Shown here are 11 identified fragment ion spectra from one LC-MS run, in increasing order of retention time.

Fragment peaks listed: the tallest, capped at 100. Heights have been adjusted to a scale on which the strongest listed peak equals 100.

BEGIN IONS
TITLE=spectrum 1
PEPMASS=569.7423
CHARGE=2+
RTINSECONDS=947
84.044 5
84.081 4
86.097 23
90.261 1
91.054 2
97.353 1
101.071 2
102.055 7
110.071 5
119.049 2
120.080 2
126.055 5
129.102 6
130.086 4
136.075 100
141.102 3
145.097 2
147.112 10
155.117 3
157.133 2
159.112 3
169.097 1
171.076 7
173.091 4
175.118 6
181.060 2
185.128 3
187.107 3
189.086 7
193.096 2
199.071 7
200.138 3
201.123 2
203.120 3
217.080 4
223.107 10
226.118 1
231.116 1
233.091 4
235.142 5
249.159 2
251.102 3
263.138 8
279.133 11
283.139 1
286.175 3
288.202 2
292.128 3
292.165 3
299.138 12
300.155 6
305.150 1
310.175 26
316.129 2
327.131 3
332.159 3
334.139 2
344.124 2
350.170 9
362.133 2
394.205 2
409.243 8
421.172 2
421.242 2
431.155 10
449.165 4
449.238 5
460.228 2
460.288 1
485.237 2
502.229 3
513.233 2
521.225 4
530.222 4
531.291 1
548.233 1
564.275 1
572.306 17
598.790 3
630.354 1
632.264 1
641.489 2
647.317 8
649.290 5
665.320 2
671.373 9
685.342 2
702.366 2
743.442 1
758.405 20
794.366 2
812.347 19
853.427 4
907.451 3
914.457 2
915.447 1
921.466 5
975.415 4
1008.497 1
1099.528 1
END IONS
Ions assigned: 175.12 = y1; 521.23 = y3; 649.29 = y4; 812.35 = y5; 975.42 = y6; 327.13 = b2; 632.26 = y4-NH3; 299.14 = a2; 84.04 = imm Q-NH3; 101.07 = imm Q; 136.08 = imm Y
First choice: YYYQC(+57.02)WR - confident, 98%
Monoisotopic mass: 1137.4702 Da | Matched intensity: 30% | Order not shown by the fragments: C5-W6

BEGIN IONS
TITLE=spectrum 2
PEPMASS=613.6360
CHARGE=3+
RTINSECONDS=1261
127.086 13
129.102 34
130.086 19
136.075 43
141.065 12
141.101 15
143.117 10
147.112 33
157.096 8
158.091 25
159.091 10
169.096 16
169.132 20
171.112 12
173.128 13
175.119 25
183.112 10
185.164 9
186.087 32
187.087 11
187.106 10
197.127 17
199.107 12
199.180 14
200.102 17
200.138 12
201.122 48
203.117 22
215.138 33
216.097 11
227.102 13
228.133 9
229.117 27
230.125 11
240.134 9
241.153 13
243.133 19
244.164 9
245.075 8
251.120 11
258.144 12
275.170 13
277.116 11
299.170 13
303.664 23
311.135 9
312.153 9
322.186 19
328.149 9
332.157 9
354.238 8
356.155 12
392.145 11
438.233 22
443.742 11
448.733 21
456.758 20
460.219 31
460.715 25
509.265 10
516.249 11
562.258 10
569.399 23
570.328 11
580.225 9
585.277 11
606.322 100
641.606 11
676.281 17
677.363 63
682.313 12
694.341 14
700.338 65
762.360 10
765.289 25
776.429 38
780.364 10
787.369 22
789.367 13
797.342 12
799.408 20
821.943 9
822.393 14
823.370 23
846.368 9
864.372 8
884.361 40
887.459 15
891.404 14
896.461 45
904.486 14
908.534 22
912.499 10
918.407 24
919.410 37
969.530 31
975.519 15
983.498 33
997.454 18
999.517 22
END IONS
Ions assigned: 147.11 = y1; 275.17 = y2; 438.23 = y3; 509.27 = y4; 606.32 = y5; 303.66 = y5++; 677.36 = y6; 776.43 = y7; 904.49 = y8; 975.52 = y9; 186.09 = b2; 864.37 = b8; 129.10 = y1-H2O; 130.09 = y1-NH3; 258.14 = y2-NH3; 887.46 = y8-NH3; 356.16 = b4-H2O; 846.37 = b8-H2O; 158.09 = a2; 240.13 = internal APA; 299.17 = internal VAQ; 332.16 = internal PAY; 392.15 = internal FED; 460.22 = internal PAYQ; 136.08 = imm Y
First choice: NASTFEDVAQVAPAYQK - confident, 99%
Monoisotopic mass: 1837.8846 Da | Matched intensity: 32% | Order not shown by the fragments: N1-A2, S3-V8

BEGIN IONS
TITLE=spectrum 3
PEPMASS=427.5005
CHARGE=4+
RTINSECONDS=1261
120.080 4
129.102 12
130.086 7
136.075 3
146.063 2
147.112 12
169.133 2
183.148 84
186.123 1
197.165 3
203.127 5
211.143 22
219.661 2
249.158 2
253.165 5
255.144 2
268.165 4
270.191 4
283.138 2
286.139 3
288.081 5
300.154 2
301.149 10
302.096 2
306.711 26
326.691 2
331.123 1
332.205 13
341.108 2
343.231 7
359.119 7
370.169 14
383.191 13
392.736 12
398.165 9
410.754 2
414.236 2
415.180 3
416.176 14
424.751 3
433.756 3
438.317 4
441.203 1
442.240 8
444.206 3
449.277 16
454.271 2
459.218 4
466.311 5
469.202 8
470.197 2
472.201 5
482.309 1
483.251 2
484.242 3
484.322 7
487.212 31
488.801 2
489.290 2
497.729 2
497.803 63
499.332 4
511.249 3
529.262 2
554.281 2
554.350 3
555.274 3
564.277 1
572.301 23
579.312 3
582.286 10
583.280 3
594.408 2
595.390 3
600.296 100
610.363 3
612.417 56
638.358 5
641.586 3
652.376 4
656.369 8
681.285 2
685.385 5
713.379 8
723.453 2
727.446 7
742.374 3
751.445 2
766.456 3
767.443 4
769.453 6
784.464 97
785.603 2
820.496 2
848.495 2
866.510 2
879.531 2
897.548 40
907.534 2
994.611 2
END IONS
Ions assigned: 147.11 = y1; 343.23 = y3; 499.33 = y4; 612.42 = y5; 306.71 = y5++; 727.45 = y6; 784.46 = y7; 392.74 = y7++; 897.55 = y8; 449.28 = y8++; 497.80 = y9++; 332.21 = y9+++; 554.35 = y10++; 186.12 = b2; 301.15 = b3; 416.18 = b4; 487.21 = b5; 600.30 = b6; 713.38 = b7; 129.10 = y1-H2O; 130.09 = y1-NH3; 482.31 = y4-NH3; 595.39 = y5-NH3; 766.46 = y7-H2O; 767.44 = y7-NH3; 879.53 = y8-H2O; 488.80 = y9-H2O++; 489.29 = y9-NH3++; 283.14 = b3-H2O; 398.17 = b4-H2O; 469.20 = b5-H2O; 582.29 = b6-H2O; 459.22 = a5; 572.30 = a6; 685.39 = a7; 183.15 = internal LP-CO; 211.14 = internal LP; 268.17 = internal PIG; 270.19 = internal LR; 286.14 = internal IGD; 288.08 = internal GDD; 300.15 = internal DAL; 302.10 = internal DDA; 359.12 = internal GDDA; 383.19 = internal PIGD; 415.18 = internal DDAL; 442.24 = internal GDLR; 466.31 = internal LRPV; 652.38 = internal PIGDLR
First choice: KGDDALLPIGDLRPVK - confident, 99%
Monoisotopic mass: 1705.9727 Da | Matched intensity: 84% | Protein: Intercellular adhesion molecule 1 (ICAM1, P33729) | Order not shown by the fragments: K1-G2, P14-V15

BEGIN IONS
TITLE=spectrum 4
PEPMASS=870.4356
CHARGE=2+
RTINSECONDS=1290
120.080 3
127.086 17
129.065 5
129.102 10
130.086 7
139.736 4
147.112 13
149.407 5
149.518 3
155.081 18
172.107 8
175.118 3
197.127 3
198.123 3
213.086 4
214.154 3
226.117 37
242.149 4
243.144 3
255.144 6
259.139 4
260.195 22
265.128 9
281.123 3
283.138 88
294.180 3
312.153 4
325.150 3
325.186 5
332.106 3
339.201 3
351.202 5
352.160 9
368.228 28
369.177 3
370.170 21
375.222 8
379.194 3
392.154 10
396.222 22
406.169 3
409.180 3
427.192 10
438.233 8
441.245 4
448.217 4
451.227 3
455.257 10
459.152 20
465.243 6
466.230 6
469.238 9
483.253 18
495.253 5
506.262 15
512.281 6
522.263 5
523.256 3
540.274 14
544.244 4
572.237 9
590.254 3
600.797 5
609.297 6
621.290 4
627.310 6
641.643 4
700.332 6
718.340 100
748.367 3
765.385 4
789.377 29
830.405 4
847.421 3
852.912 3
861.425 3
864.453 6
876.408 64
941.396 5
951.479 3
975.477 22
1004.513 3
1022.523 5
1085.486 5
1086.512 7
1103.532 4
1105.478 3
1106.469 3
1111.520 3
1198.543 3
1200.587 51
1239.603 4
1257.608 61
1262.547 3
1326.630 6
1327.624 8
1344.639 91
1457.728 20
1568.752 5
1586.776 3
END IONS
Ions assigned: 147.11 = y1; 260.20 = y2; 375.22 = y3; 506.26 = y4; 621.29 = y5; 718.34 = y6; 789.38 = y7; 876.41 = y8; 975.48 = y9; 1103.53 = y10; 1200.59 = y11; 600.80 = y11++; 1257.61 = y12; 1344.64 = y13; 1457.73 = y14; 155.08 = b2; 283.14 = b3; 396.22 = b4; 483.25 = b5; 540.27 = b6; 765.39 = b8; 864.45 = b9; 951.48 = b10; 1022.52 = b11; 129.10 = y1-H2O; 130.09 = y1-NH3; 700.33 = y6-H2O; 1086.51 = y10-NH3; 1239.60 = y12-H2O; 1326.63 = y13-H2O; 1327.62 = y13-NH3; 1568.75 = y15-NH3; 265.13 = b3-H2O; 379.19 = b4-NH3; 465.24 = b5-H2O; 466.23 = b5-NH3; 522.26 = b6-H2O; 847.42 = b9-NH3; 1004.51 = b11-H2O; 127.09 = a2; 255.14 = a3; 368.23 = a4; 455.26 = a5; 512.28 = a6; 861.43 = precursor-H2O++; 198.12 = internal PQ-CO; 213.09 = internal PD; 214.15 = internal QI-CO; 226.12 = internal PQ; 242.15 = internal QI; 325.19 = internal PQV; 339.20 = internal PQI; 370.17 = internal SGPQ; 459.15 = internal PDMD; 572.24 = internal PDMDL
First choice: GPQISGPQVSAPDMDLK - confident, 99%
Monoisotopic mass: 1738.8560 Da | Matched intensity: 83% | Protein: AHNAK nucleoprotein (AHNAK, A0A8C0MJ24) | Order not shown by the fragments: G1-P2

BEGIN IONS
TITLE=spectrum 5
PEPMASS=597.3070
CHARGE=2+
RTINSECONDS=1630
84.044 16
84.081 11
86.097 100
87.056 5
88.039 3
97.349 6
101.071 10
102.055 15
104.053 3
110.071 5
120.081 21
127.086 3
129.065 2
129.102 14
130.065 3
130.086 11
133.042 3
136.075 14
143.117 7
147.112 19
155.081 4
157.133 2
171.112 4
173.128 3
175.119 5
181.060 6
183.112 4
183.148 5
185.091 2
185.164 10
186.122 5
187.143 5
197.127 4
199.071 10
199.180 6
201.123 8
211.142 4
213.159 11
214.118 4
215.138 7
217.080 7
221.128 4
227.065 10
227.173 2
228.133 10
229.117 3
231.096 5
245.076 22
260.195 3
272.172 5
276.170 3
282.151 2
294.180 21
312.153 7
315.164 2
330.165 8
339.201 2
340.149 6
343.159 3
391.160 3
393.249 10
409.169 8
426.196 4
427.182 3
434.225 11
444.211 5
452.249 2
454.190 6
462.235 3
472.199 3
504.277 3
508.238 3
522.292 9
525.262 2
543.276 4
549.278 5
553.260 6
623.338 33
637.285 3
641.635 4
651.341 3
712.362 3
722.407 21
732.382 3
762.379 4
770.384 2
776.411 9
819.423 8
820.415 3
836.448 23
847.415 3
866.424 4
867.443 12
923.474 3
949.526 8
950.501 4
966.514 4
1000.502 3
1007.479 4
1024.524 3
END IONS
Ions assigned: 147.11 = y1; 294.18 = y2; 393.25 = y3; 522.29 = y4; 623.34 = y5; 722.41 = y6; 836.45 = y7; 949.53 = y8; 245.08 = b2; 472.20 = b4; 129.10 = y1-H2O; 130.09 = y1-NH3; 276.17 = y2-H2O; 504.28 = y4-H2O; 819.42 = y7-NH3; 227.07 = b2-H2O; 340.15 = b3-H2O; 454.19 = b4-H2O; 553.26 = b5-H2O; 102.06 = a1; 217.08 = a2; 330.17 = a3; 444.21 = a4; 173.13 = internal VT-CO; 183.11 = internal VT-H2O; 186.12 = internal NV-CO; 201.12 = internal VT; 214.12 = internal NV; 228.13 = internal LN; 229.12 = internal DL; 231.10 = internal TE; 315.16 = internal NVT; 343.16 = internal DLN; 84.04 = imm E-H2O; 84.08 = imm K-NH3; 86.10 = imm L/I; 87.06 = imm N; 88.04 = imm D; 120.08 = imm F
First choice: EDLNVTEVFK - confident, 99%
Monoisotopic mass: 1192.5976 Da | Matched intensity: 62% | Protein: Ras-related protein Rab-23 (RAB23, A0A8C0MH01) | Order not shown by the fragments: E1-D2

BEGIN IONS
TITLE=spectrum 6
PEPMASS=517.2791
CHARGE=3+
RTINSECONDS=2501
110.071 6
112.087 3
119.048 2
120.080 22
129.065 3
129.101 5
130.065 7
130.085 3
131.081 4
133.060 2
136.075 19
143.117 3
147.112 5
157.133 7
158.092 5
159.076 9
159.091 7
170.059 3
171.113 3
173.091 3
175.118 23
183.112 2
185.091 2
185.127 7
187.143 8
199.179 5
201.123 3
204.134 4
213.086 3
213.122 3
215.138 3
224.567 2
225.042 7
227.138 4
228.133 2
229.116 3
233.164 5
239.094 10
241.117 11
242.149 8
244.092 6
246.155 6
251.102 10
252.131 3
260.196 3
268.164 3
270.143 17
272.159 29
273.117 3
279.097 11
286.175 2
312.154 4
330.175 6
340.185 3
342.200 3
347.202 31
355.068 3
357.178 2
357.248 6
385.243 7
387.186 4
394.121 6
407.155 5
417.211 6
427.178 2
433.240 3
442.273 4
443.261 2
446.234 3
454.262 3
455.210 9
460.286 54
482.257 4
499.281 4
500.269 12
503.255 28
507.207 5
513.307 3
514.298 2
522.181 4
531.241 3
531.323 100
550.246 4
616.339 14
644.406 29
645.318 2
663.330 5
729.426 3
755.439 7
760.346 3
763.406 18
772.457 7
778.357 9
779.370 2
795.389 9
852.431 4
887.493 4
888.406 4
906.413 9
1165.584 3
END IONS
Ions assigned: 175.12 = y1; 246.16 = y2; 347.20 = y3; 460.29 = y4; 531.32 = y5; 644.41 = y6; 772.46 = y7; 887.49 = y8; 1165.58 = y10; 159.08 = b2; 272.16 = b3; 385.24 = b4; 500.27 = b5; 663.33 = b6; 778.36 = b7; 906.41 = b8; 158.09 = y1-NH3; 330.18 = y3-NH3; 442.27 = y4-H2O; 443.26 = y4-NH3; 513.31 = y5-H2O; 514.30 = y5-NH3; 755.44 = y7-NH3; 482.26 = b5-H2O; 645.32 = b6-H2O; 760.35 = b7-H2O; 888.41 = b8-H2O; 131.08 = a2; 357.25 = a4; 143.12 = internal GL-CO; 157.13 = internal LA-CO; 171.11 = internal GL; 173.09 = internal TA; 185.13 = internal LA; 187.14 = internal LT-CO; 201.12 = internal ID-CO; 215.14 = internal LT; 229.12 = internal ID; 242.15 = internal QL; 244.09 = internal DQ; 251.10 = internal DY-CO; 268.16 = internal ALT-H2O; 279.10 = internal DY; 286.18 = internal ALT; 342.20 = internal LID; 357.18 = internal DQL; 394.12 = internal DYD; 407.16 = internal YDQ; 507.21 = internal IDYD; 522.18 = internal DYDQ; 112.09 = imm R-NH3; 136.08 = imm Y
First choice: TGLIDYDQLALTAR - confident, 99%
Monoisotopic mass: 1548.8148 Da | Matched intensity: 65% | Order not shown by the fragments: T1-G2

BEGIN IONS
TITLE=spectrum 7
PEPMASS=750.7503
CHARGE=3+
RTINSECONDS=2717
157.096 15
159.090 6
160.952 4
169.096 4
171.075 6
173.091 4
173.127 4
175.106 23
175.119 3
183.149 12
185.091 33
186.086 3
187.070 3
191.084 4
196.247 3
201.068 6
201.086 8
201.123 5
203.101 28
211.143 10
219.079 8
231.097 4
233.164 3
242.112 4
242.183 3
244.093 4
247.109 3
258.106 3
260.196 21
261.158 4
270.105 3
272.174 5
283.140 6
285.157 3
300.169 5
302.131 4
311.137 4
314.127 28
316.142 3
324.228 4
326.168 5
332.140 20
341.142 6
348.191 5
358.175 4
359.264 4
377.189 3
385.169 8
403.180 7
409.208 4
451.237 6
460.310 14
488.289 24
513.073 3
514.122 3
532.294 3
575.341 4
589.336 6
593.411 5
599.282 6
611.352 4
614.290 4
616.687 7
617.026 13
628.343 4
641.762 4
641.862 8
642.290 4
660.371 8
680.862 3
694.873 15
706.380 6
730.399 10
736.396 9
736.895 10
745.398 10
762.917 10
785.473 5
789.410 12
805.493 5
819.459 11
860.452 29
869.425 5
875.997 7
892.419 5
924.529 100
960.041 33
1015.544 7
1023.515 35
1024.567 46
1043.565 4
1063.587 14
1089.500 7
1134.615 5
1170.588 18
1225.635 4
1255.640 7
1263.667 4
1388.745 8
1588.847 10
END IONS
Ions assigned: 260.20 = y2; 359.26 = y3; 460.31 = y4; 575.34 = y5; 785.47 = y7; 1043.57 = y10; 1255.64 = y12; 706.38 = y13++; 762.92 = y14++; 819.46 = y15++; 876.00 = y16++; 924.53 = y17++; 960.04 = y18++; 1024.57 = y19++; 203.10 = b2; 332.14 = b3; 403.18 = b4; 242.18 = y2-H2O; 185.09 = b2-H2O; 314.13 = b3-H2O; 385.17 = b4-H2O; 175.11 = a2; 169.10 = internal AP; 173.09 = internal EA-CO; 173.13 = internal TV-CO; 183.15 = internal PL-CO; 201.09 = internal EA; 201.12 = internal TV; 211.14 = internal PL; 231.10 = internal TE; 302.13 = internal TEA; 324.23 = internal PLI; 326.17 = internal PLD; 593.41 = internal PLIIR
First choice: TTEAPLIIRPDSGNPLDTVLK - confident, 99%
Monoisotopic mass: 2249.2267 Da | Matched intensity: 52% | Order not shown by the fragments: P10-D11, S12-N14, P15-L16, L20-K21

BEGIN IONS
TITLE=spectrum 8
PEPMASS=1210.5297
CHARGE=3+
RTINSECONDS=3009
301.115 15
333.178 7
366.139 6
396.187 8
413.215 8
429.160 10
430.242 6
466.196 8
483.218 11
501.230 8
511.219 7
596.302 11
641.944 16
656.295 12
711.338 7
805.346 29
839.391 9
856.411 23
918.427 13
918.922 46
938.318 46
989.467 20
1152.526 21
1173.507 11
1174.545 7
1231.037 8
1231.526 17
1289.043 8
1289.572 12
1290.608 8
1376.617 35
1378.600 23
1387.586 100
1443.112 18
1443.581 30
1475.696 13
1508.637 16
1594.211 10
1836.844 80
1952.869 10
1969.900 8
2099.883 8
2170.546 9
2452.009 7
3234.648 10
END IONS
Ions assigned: 805.35 = y6; 918.43 = y7; 989.47 = y8; 1152.53 = y9; 1289.57 = y10; 1376.62 = y11; 1475.70 = y12; 1836.84 = y15; 918.92 = y15++; 1173.51 = y19++; 1231.04 = y20++; 1387.59 = y23++; 1508.64 = y25++; 501.23 = b5; 856.41 = b8; 1443.11 = y24-NH3++; 483.22 = b5-H2O; 596.30 = b6-H2O; 711.34 = b7-NH3; 839.39 = b8-NH3; 301.12 = internal DQG; 413.22 = internal QGLN; 429.16 = internal PTDD
First choice: TVDQGLNQPTDDSC(+57.02)FDPYTVSHYAIGEEWER - fairly confident, 90%
Monoisotopic mass: 3628.5689 Da | Matched intensity: 66% | Protein: Fibronectin (FN1, A0A8C0T8Q8) | Order not shown by the fragments: T1-G5, N7-Q8, P9-D11, S13-D16, P17-T19, G26-R31

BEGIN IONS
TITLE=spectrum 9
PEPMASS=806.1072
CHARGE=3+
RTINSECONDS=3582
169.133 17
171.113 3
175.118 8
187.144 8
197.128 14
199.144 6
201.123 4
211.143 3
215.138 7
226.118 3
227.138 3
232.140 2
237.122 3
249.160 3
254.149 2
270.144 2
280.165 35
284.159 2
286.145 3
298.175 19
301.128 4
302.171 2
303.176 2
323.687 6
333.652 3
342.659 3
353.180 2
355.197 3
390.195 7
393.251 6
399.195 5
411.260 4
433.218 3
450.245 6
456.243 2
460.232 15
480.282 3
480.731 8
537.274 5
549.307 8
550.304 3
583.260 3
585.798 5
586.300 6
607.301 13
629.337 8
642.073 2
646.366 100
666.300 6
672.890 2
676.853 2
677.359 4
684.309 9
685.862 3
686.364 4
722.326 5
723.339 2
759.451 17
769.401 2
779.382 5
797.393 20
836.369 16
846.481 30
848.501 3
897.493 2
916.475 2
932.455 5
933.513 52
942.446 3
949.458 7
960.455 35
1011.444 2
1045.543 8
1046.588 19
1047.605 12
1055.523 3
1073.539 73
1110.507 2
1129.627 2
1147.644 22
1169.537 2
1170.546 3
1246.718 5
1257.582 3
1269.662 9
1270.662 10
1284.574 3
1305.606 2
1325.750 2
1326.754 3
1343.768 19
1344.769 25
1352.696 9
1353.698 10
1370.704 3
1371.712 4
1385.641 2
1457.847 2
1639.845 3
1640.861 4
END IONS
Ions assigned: 175.12 = y1; 303.18 = y2; 450.25 = y3; 549.31 = y4; 646.37 = y5; 323.69 = y5++; 759.45 = y6; 846.48 = y7; 933.51 = y8; 1046.59 = y9; 1147.64 = y10; 1246.72 = y11; 1343.77 = y12; 301.13 = b2; 583.26 = b5; 684.31 = b6; 342.66 = b6++; 797.39 = b7; 399.20 = b7++; 960.46 = b8; 480.73 = b8++; 1073.54 = b9; 537.27 = b9++; 585.80 = b10++; 1269.66 = b11; 1370.70 = b12; 685.86 = b12++; 433.22 = y3-NH3; 629.34 = y5-NH3; 1129.63 = y10-H2O; 1325.75 = y12-H2O; 666.30 = b6-H2O; 333.65 = b6-H2O++; 779.38 = b7-H2O; 390.20 = b7-H2O++; 942.45 = b8-H2O; 1055.52 = b9-H2O; 1352.70 = b12-H2O; 676.85 = b12-H2O++; 1639.85 = b15-H2O; 769.40 = a7; 932.46 = a8; 1045.54 = a9; 169.13 = internal PV-CO; 187.14 = internal TL-CO; 197.13 = internal PV; 201.12 = internal VT; 211.14 = internal LP; 215.14 = internal TL; 226.12 = internal PQ; 280.17 = internal PVT-H2O; 284.16 = internal TLS-H2O; 298.18 = internal PVT; 302.17 = internal TLS; 411.26 = internal LPVT; 586.30 = b10++ M+1; 686.36 = b12++ M+1; 1270.66 = b11 M+1; 1326.75 = y12-H2O M+1; 1344.77 = y12 M+1; 1353.70 = b12-H2O M+1; 1371.71 = b12 M+1; 1640.86 = b15-H2O M+1
First choice: HYGPQTLYLPVTLSSIPVFQR - confident, 99%
Monoisotopic mass: 2415.2951 Da | Matched intensity: 83% | Protein: Neutral alpha-glucosidase AB (GANAB, A0A8C0MBF0) | Order not shown by the fragments: H1-Y2, G3-Q5

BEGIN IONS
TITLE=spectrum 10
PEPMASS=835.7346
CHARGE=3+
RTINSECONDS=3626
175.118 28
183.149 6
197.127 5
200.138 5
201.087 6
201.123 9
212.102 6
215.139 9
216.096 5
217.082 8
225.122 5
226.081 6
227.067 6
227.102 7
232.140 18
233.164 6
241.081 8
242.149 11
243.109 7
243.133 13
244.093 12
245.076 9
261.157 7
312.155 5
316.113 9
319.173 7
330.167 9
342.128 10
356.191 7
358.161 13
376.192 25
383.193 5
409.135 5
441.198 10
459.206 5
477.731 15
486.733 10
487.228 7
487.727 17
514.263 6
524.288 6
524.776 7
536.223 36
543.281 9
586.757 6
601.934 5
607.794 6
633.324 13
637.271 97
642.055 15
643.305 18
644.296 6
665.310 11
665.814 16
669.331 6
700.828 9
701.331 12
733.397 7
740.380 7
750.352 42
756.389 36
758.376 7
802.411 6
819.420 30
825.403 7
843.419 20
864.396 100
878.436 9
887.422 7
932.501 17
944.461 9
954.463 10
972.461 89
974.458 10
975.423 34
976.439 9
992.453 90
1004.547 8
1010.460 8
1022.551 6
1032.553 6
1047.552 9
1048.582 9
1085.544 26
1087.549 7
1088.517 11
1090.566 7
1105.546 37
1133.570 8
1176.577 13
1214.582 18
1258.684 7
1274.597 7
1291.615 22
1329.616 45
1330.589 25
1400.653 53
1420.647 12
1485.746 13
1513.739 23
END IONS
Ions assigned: 175.12 = y1; 232.14 = y2; 319.17 = y3; 376.19 = y4; 536.22 = y5; 637.27 = y6; 750.35 = y7; 864.40 = y8; 992.45 = y9; 1105.55 = y10; 1176.58 = y11; 1291.62 = y12; 1420.65 = y13; 514.26 = b4; 643.31 = b5; 756.39 = b6; 843.42 = b7; 972.46 = b8; 486.73 = b8++; 1085.54 = b9; 543.28 = b9++; 1214.58 = b10; 607.79 = b10++; 1329.62 = b11; 665.31 = b11++; 1400.65 = b12; 700.83 = b12++; 1513.74 = b13; 975.42 = y9-NH3; 487.73 = y9-H2O++; 1088.52 = y10-NH3; 825.40 = b7-H2O; 954.46 = b8-H2O; 477.73 = b8-H2O++; 944.46 = a8; 1485.75 = a13; 197.13 = internal LT-H2O; 201.12 = internal LS; 215.14 = internal LT; 217.08 = internal SE; 225.12 = internal EL-H2O; 227.07 = internal DE-H2O; 242.15 = internal LQ; 243.11 = internal QN; 243.13 = internal EL; 245.08 = internal DE; 312.16 = internal ELS-H2O; 316.11 = internal EDA; 330.17 = internal ELS; 356.19 = internal LQN; 358.16 = internal LED; 459.21 = internal EELS; 665.81 = b11++ M+1; 701.33 = b12++ M+1
First choice: LRDEELSELEDALQNLTC(+57.02)GSGR - confident, 99%
Monoisotopic mass: 2504.1813 Da | Matched intensity: 75% | Order not shown by the fragments: L1-E4

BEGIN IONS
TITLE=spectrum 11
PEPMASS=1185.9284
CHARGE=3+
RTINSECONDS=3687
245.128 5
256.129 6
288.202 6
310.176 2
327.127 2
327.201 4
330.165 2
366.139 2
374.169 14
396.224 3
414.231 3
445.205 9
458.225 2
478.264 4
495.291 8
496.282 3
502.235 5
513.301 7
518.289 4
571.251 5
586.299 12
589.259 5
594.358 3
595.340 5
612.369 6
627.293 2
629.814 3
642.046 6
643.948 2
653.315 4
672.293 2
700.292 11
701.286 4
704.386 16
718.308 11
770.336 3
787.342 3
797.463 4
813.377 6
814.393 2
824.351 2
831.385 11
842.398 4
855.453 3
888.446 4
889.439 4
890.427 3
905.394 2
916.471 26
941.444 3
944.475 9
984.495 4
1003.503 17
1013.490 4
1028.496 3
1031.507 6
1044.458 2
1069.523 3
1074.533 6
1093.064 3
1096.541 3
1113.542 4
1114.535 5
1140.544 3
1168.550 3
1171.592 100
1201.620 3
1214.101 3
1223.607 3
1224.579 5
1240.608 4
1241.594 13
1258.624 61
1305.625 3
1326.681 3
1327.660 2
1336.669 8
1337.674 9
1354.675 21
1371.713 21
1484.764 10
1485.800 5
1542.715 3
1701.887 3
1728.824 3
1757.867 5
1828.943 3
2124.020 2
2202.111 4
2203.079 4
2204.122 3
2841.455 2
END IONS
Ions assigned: 288.20 = y2; 518.29 = y4; 704.39 = y6; 916.47 = y8; 1003.50 = y9; 1074.53 = y10; 1171.59 = y11; 586.30 = y11++; 1258.62 = y12; 629.81 = y12++; 1371.71 = y13; 1757.87 = y17; 327.20 = b3; 414.23 = b4; 513.30 = b5; 612.37 = b6; 855.45 = b8; 984.50 = b9; 1113.54 = b10; 1241.59 = b12; 1354.68 = b13; 1240.61 = y12-H2O; 310.18 = b3-NH3; 396.22 = b4-H2O; 495.29 = b5-H2O; 594.36 = b6-H2O; 595.34 = b6-NH3; 1224.58 = b12-NH3; 1336.67 = b13-H2O; 1326.68 = a13; 245.13 = internal PF; 256.13 = internal SPA; 330.17 = internal SEL; 374.17 = internal PFE; 445.21 = internal PFEA; 589.26 = internal PFEAGS; 1337.67 = b13-H2O M+1
First choice: QVVSVVQDEEAGLPFEAGSELLSPASPDSVTELR - confident, 99%
Monoisotopic mass: 3554.7628 Da | Matched intensity: 67% | Protein: Niban apoptosis regulator 2 (NIBAN2, A0A8I3NCX0) | Order not shown by the fragments: Q1-V3, Q7-D8, A11-G12, P14-A17, G18-L21, P27-D28, S29-V30, T31-E32, L33-R34

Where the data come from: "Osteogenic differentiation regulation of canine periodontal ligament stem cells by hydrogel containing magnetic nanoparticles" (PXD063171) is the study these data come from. The sample analysed here came from Canis lupus lupus. The study tests whether an injectable silk fibroin hydrogel containing magnetic nanohydroxyapatite and/or osteogenic growth peptide promotes osteogenic differentiation of canine periodontal ligament stem cells. Proteomics of cells cultured with the different hydrogel formulations was used to identify the signalling pathways involved. Sample conditions: material: periodontal ligament stem cells. Proteins were proteolysed with trypsin. The instrument was Q Exactive.